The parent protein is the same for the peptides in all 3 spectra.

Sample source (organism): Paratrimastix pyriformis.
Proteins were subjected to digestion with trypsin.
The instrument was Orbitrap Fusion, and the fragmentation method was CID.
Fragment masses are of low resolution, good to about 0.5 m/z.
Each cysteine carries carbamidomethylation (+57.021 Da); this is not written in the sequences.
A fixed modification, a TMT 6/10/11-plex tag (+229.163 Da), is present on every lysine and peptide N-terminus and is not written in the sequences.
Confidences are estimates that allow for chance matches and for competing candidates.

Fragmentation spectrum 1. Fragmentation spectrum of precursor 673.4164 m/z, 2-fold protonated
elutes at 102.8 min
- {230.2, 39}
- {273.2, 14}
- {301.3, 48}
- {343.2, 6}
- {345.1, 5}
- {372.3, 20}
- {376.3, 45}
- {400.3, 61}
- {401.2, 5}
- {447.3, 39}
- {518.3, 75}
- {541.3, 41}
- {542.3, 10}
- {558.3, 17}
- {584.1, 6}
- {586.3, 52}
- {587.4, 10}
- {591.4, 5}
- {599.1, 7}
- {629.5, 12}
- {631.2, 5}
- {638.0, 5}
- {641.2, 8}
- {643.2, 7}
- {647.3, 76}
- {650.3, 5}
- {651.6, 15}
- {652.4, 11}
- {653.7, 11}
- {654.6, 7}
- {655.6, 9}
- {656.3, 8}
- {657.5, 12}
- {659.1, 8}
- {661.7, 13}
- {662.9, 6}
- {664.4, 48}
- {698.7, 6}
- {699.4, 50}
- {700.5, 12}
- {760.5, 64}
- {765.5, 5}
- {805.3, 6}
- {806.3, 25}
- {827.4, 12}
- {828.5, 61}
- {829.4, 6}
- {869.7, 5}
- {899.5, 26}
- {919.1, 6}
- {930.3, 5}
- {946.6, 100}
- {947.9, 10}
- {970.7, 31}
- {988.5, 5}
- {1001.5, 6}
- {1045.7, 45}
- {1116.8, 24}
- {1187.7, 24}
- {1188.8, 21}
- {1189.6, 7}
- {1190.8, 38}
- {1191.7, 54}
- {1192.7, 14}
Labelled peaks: 946.6 [y6], 647.3 [y4], 518.3 [y3], 760.5 [y5], 828.5 [b5], 400.3 [b2], 586.3 [b3], 699.4 [b4], 664.4 [precursor-H2O 2+], 301.3 [b1], 1045.7 [y7], 376.3 [y1], 447.3 [y2], 970.7 [b7], 899.5 [b6], 372.3 [a2], 558.3 [a3], 273.2 [a1], 700.5 [b4 isotope], 587.4 [b3 isotope], 829.4 [b5 isotope], 401.2 [b2 isotope]
Suggested sequence: AVWLEAAK (confidence 99%)

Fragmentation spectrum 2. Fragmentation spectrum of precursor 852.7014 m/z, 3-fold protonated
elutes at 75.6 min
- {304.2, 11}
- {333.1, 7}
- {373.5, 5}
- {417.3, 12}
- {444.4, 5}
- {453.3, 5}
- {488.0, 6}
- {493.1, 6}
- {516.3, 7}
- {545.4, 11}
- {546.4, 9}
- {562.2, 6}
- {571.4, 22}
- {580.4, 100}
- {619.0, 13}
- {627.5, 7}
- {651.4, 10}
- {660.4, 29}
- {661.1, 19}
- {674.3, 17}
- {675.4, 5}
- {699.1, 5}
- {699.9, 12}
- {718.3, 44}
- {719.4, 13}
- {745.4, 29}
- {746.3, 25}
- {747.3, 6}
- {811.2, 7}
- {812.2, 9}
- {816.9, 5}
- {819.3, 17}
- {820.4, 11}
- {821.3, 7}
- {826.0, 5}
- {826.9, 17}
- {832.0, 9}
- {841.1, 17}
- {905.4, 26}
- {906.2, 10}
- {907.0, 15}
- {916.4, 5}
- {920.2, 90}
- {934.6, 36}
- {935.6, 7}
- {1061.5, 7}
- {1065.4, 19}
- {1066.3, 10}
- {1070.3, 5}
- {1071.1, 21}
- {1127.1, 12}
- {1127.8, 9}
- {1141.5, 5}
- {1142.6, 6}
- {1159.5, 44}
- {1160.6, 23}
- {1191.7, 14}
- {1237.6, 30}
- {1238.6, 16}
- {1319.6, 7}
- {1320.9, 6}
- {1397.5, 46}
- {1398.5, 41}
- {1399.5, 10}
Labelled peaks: 580.4 [y10 2+], 920.2 [b14 2+], 1397.5 [b10], 1159.5 [y10], 718.3 [y6], 1398.5 [b10 isotope], 934.6 [y8], 1237.6 [b9], 745.4 [b5], 660.4 [y11 2+], 905.4 [b6], 1160.6 [y10 isotope], 571.4 [y10-H2O 2+], 1065.4 [b7], 674.3 [b4], 819.3 [y7], 1238.6 [b9 isotope], 1191.7 [b19 2+], 719.4 [y6 isotope], 417.3 [y3], 1127.1 [b18 2+], 304.2 [y2], 820.4 [y7 isotope], 545.4 [b3], 1066.3 [b7 isotope], 651.4 [y11-H2O 2+], 812.2 [b12 2+], 1061.5 [b17-H2O 2+], 935.6 [y8 isotope], 1319.6 [y11], 1070.3 [b17 2+], 1141.5 [y10-H2O], 675.4 [b4 isotope], 916.4 [y8-H2O]
Suggested sequence: TLTEACCGDCPQDTGDEIER (confidence 99%)

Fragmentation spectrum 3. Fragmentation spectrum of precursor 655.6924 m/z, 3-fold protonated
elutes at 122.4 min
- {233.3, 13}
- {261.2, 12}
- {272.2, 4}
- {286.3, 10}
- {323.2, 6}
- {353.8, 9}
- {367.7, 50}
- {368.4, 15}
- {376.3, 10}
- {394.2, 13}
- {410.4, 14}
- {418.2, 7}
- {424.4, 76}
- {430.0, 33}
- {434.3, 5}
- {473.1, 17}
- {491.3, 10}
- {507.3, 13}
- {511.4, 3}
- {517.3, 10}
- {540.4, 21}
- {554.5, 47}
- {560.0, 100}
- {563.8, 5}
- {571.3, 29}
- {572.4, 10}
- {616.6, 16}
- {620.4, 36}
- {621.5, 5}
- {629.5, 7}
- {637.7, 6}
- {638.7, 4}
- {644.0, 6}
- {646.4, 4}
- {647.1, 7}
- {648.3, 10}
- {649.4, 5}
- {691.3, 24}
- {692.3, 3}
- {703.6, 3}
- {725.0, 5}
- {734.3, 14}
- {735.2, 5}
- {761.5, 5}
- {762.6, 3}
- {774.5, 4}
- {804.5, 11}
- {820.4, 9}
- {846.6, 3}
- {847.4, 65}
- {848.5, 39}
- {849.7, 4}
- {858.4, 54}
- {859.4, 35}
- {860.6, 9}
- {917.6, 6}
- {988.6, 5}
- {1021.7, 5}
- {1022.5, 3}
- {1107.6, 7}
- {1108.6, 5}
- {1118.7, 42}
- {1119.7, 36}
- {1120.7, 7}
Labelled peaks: 560.0 [y10 2+], 424.4 [b5 2+], 847.4 [b5], 858.4 [y8], 367.7 [b4 2+], 554.5 [b7 2+], 1118.7 [y10], 848.5 [b5 isotope], 1119.7 [y10 isotope], 859.4 [y8 isotope], 430.0 [y8 2+], 571.3 [b3], 616.6 [y11 2+], 734.3 [b4], 648.3 [y6], 286.3 [b3 2+], 572.4 [b3 isotope], 517.3 [y5], 418.2 [y4], 1107.6 [b7], 434.3 [b2], 761.5 [y7], 735.2 [b4 isotope], 649.4 [y6 isotope], 1108.6 [b7 isotope], 725.0 [b10 2+], 774.5 [b11 2+], 762.6 [y7 isotope]
Suggested sequence: FGHYLPYPLMVATAR (confidence 99%)

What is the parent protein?
RNA ligase (PAPYR_6741, A0ABQ8UEM1).

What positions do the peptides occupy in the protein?
FGHYLPYPLMVATAR (235-249), TLTEACCGDCPQDTGDEIER (258-277), AVWLEAAK (381-388).

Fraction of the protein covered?
Coverage: 43 of 597 residues, 7%.